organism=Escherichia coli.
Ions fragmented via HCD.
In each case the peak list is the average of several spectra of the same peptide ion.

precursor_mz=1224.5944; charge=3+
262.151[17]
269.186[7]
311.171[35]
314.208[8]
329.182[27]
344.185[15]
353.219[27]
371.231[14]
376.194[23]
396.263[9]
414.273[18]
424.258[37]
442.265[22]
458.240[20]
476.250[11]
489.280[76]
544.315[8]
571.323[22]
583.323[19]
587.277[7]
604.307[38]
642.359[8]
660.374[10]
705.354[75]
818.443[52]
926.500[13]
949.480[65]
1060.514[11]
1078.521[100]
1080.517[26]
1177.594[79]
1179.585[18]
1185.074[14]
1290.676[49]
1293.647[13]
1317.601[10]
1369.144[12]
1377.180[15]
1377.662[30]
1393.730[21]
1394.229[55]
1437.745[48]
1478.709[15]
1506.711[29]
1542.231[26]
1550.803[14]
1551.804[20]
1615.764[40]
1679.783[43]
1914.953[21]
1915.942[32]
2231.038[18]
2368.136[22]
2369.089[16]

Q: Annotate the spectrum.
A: 1078.521 y9; 1177.594 y10; 489.280 y4; 705.354 y6; 949.480 y8; 818.443 y7; 1290.676 y11; 1437.745 y12; 1679.783 y32^2+; 1615.764 y30^2+; 604.307 y5; 424.258 b5-18; 1915.942 y17 isotope; 1377.662 y25^2+ isotope; 1506.711 y28^2+; 353.219 b4-18; 1542.231 y29^2+; 376.194 y3; 442.265 b5; 571.323 b6-18; 1914.953 y17; 414.273 a5; 262.151 y2; 1377.180 y25^2+; 371.231 b4; 1060.514 y9-18; 660.374 b7; 642.359 b7-18; 314.208 b3; 587.277 y5-17

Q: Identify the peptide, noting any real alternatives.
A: SLIGAFAGSN[Deamidated]PAAFHAEDGSGYLFLVEMLTDLNSR
Reliability: 99%

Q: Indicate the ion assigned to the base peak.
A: m/z 1078.521: y9, the last 9 residues (EMLTDLNSR), charge 1+.

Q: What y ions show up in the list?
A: y2, y3, y4, y5, y6, y7, y8, y9, y10, y11, y12, y17, y25, y28, y29, y30 and y32.

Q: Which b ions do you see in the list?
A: b3, b4, b5 and b7.